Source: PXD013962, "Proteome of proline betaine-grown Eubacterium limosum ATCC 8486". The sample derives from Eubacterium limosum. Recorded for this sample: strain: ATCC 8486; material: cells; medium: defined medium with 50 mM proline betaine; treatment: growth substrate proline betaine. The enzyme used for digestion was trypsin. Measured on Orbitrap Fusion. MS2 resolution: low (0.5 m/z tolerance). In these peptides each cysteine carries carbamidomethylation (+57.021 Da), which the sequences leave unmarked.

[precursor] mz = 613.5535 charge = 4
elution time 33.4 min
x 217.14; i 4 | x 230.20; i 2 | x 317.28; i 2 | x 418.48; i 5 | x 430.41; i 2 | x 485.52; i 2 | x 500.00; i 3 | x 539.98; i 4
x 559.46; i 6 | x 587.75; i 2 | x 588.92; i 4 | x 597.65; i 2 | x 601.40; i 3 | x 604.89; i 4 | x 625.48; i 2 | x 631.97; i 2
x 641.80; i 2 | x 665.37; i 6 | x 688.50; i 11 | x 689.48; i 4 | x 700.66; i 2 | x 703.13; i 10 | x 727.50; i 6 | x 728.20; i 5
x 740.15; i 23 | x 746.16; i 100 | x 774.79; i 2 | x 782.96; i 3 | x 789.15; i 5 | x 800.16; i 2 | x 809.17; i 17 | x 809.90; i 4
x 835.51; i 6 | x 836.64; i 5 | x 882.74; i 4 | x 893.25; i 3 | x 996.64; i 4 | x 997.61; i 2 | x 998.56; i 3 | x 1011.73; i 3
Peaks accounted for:
* 217.14 = b2
* 317.28 = y3
* 418.48 = y7(2+)
* 430.41 = y4
* 500.00 = y8(2+)
* 559.46 = y5
* 688.50 = y6
* 689.48 = y6+i
* 703.13 = y18(3+)
* 727.50 = b13(2+)
* 740.15 = y19-H2O(3+) or y19-NH3(3+)
* 746.16 = y19(3+)
* 809.17 = b14(2+)
* 835.51 = y7
* 893.25 = y15(2+)
* 998.56 = y8
* 1011.73 = b17(2+)
Call: SEELAHLSDKDVEYFEELGLK [99%]
Modified residues: none | Chemical formula: C109H167N25O39 | Calculated monoisotopic mass: 2450.1853 Da | Precursor error: -0.2 ppm | Backbone bonds with an ion: 9 of 20 | Neutral mass: 2450.185 Da | Order taken from the database: S1-E2, L4-H6, L7-E13, G19-K21